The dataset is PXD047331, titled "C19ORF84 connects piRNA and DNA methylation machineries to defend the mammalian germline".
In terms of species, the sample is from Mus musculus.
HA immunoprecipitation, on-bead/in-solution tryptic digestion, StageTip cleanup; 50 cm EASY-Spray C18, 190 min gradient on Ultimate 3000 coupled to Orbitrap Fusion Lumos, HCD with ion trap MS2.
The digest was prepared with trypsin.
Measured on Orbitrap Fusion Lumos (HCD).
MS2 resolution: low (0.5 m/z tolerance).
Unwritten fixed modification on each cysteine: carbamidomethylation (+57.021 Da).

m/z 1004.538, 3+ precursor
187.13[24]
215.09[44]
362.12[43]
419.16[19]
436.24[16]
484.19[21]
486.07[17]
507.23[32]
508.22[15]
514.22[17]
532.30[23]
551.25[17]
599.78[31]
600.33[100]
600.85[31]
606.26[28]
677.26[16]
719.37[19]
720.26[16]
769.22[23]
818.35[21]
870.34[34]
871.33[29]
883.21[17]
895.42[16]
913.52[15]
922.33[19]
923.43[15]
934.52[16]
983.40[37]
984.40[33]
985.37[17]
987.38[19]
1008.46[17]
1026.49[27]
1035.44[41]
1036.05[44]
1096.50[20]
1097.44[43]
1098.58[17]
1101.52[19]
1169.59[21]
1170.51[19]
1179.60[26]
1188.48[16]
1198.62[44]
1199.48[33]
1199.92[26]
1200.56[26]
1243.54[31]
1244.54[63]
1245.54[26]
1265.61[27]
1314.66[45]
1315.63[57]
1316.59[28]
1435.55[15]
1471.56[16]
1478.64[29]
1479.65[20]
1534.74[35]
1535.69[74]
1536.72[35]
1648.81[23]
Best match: GLLAEPGPSSLM[Oxidation]PVLGYDPPQLYLAQLR
Certainty: 0.90
Matched intensity: 27%
Backbone bonds with an ion: 7 of 27
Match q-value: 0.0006
Observed mass: 3010.592 Da
Order taken from the database: G1-E5, P6-M12, P13-L15, Y17-D18, P20-Y23, L24-R28
Identified fragments: 484.19 = b5 | 551.25 = y9²⁺ | 599.78 = y10²⁺ | 600.33 = y5 | 922.33 = y16²⁺ | 1101.52 = y9 | 1169.59 = b12 | 1170.51 = b12 isotope | 1198.62 = y10 | 1199.48 = y10 isotope | 1478.64 = b15 | 1479.65 = b15 isotope | 1535.69 = b16 | 1536.72 = b16 isotope